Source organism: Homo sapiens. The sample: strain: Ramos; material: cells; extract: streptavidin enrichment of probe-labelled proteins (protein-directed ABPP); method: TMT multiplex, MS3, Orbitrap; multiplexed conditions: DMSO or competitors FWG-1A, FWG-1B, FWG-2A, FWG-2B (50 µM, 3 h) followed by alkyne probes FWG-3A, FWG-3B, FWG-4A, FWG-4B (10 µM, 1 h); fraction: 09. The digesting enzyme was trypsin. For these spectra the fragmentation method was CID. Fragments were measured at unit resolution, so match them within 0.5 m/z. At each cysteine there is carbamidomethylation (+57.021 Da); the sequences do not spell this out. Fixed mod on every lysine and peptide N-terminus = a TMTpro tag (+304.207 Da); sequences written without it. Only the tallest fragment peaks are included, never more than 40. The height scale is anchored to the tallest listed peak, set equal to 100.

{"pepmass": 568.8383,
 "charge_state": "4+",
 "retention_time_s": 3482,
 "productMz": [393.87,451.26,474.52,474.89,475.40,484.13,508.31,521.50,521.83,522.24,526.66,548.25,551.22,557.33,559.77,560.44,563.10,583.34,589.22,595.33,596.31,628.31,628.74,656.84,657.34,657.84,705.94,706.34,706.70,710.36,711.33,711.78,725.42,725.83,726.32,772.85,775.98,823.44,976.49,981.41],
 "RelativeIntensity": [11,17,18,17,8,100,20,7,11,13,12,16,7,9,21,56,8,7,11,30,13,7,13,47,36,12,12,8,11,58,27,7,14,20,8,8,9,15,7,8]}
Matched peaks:
- y1 +K, 451.26
- y2 +G, 508.31
- y3 +S, 595.33
- y4 +D, 710.36
- y5 +I, 823.44
- b2 +RV, 560.44
- b7 2+, 522.24
- b9 2+ +VL, 628.31
- b10 2+ +G, 656.84
- b11 2+ +H, 725.42
- b11 3+, 484.13
- y3 M+1, 596.31
- y4 M+1, 711.33
Likeliest peptide: RVNVNVGVLGHIDSGK (0.99)
Modifications: only the fixed ones
Molecular formula: C87[13C]14H172N26[15N]4O28
Calculated monoisotopic mass: 2271.3308 Da
Precursor mass error: -3.0 ppm
Intensity explained: 56%
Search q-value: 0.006
Taxon: Homo sapiens
Precursor neutral mass: 2271.324 Da